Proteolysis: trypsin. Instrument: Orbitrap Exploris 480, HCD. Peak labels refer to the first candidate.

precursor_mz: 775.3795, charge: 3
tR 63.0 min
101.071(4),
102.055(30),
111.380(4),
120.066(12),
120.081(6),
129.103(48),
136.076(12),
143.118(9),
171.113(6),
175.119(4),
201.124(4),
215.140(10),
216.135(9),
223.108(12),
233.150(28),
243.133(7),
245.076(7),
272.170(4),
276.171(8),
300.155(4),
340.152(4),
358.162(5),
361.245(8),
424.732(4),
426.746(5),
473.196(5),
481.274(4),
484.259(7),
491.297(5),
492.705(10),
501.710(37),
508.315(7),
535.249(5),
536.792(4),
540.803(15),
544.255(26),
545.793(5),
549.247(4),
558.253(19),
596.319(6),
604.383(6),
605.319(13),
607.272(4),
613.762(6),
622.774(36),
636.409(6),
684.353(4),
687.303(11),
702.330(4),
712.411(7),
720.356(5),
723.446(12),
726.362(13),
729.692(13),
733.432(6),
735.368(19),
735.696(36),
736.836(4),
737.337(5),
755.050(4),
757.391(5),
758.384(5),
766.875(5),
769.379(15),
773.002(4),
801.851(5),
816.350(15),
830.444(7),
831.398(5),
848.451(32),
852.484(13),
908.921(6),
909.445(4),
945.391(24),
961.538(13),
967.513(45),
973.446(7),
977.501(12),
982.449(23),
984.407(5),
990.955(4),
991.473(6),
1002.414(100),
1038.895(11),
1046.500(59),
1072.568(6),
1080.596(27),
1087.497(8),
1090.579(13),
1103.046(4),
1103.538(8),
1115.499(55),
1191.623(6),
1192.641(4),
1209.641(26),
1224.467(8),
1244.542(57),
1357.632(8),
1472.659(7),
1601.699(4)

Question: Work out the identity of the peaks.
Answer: y1 +T (120.066); y2 +I (233.150); y3 +K (361.245); y4 +F (508.315); y5 +K (636.409); y6 +S (723.446); y7 +E (852.484); y7²⁺ (426.746); y8 +D (967.513); y8²⁺ (484.259); y9 +I (1080.596); y9²⁺ (540.803); y10 +E (1209.641); y10²⁺ (605.319); b7 (687.303); b8 +E (816.350); b9 +E (945.391); b9²⁺ (473.196); b10 +G (1002.414); b10²⁺ (501.710); b11 +I (1115.499); b12 +E (1244.542); b12²⁺ (622.774); b13 +I (1357.632); b14 +D (1472.659); b14²⁺ (736.836); b15 +E (1601.699); b17²⁺ +SK (908.921); b18²⁺ +F (982.449); b19²⁺ +K (1046.500); b20²⁺ +I (1103.046); y1-H2O (102.055); y2-H2O (215.140); y10-H2O (1191.623); y10-H2O²⁺ (596.319); b10-H2O (984.407); b10-H2O²⁺ (492.705); b11-H2O²⁺ (549.247); b12-H2O²⁺ (613.762); b18-H2O²⁺ (973.446); a11 (1087.497); precursor-H2O³⁺ (769.379); int(GI-CO) (143.118); int(GI) (171.113); int(SK) (216.135); int(IE) (243.133); int(DE) (245.076); int(KF) (276.171); int(EGI) (300.155); int(EID-H2O) (340.152); int(EID) (358.162); int(SKFK) (491.297); imm F (120.081); b14²⁺+i (737.337); b20²⁺+i (1103.538)

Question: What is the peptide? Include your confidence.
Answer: SGGERAEEEGIEIDESKFKIT, almost certain, 99%